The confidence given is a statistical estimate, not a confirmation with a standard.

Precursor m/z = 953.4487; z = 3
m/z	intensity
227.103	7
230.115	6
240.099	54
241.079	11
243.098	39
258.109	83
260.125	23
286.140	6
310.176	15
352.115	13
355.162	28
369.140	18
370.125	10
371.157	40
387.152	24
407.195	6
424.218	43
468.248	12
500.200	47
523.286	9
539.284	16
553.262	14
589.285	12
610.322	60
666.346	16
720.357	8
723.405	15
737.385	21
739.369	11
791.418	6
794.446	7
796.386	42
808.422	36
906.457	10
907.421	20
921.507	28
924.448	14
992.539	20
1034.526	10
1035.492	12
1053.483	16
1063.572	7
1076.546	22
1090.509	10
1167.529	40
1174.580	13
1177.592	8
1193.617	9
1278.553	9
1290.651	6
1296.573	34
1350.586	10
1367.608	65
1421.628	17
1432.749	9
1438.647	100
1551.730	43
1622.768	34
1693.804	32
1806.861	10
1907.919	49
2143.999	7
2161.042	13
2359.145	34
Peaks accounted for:
310.176 y2 +YK
424.218 y3 +N
523.286 y4 +V
610.322 y5 +S
739.369 y6 +E
796.386 y7 +G
924.448 y8 +Q
1053.483 y9 +E
1167.529 y10 +N
1296.573 y11 +E
1367.608 y12 +A
1438.647 y13 +A
1551.730 y14 +I
1622.768 y15 +A
1693.804 y16 +A
2161.042 y20
2359.145 y22 +PT
243.098 b2 +[Acetyl]-AE
371.157 b3 +Q
500.200 b4 +E
407.195 y3-NH3
907.421 y8-NH3
1278.553 y11-H2O
1350.586 y12-NH3
1421.628 y13-NH3
2143.999 y20-NH3
227.103 int(EP)
230.115 int(EQ-CO)
240.099 int(EQ-H2O)
258.109 int(EQ)
355.162 int(QEP)
369.140 int(EQE-H2O)
387.152 int(EQE)
468.248 int(PEQL)
539.284 int(PEQLA)
553.262 int(PTPEQ)
666.346 int(PTPEQL)
Leading candidate: [Acetyl]-AEQEPTPEQLAAIAAENEQGESVNYK (0.99)
Modified residues: acetylation on the N-terminus; Share of listed intensity explained: 73%; Protein match: Rho GDP-dissociation inhibitor 1 (arhgdia, Q802W6); Neutral mass: 2857.324 Da; Residues the ladder does not order: A1-E2, P5-T6, P7-L10, Y25-K26

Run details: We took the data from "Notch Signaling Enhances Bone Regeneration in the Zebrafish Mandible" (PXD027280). The origin of the sample is Danio rerio. Experimental condition: material: regenerating mandible tissue. Enzyme used for proteolysis: trypsin. Analysis was carried out on Q Exactive HF. The software merged each recognised isotope cluster into one peak at charge 1.